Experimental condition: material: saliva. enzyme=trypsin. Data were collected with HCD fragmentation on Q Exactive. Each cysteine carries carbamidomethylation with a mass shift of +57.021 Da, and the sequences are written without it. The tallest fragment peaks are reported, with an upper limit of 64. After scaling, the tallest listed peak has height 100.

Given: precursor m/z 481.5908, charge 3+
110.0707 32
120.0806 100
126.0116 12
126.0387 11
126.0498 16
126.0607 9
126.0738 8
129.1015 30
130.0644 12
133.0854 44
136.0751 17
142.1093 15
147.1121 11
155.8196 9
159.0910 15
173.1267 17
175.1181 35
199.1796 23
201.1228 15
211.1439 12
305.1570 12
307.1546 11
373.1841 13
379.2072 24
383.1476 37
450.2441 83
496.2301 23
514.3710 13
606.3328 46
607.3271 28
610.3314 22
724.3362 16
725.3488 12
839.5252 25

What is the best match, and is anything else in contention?
MNHLIDIGVAGFR (99%)

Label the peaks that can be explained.
120.0806 → imm F
450.2441 → y4
606.3328 → y6
383.1476 → b3
175.1181 → y1
110.0707 → imm H
379.2072 → y3
496.2301 → b4
724.3362 → b6
305.1570 → b5++

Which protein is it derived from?
Pancreatic alpha-amylase (AMY2A, P04746), residues 198 to 210 (other genes whose proteins hold it: 2).

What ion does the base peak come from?
You are looking at imm F at m/z 120.0806, which corresponds to the immonium ion of phenylalanine.

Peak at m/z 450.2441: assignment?
The peak at m/z 450.2441 is y4: the last 4 residues (AGFR), charge 1+.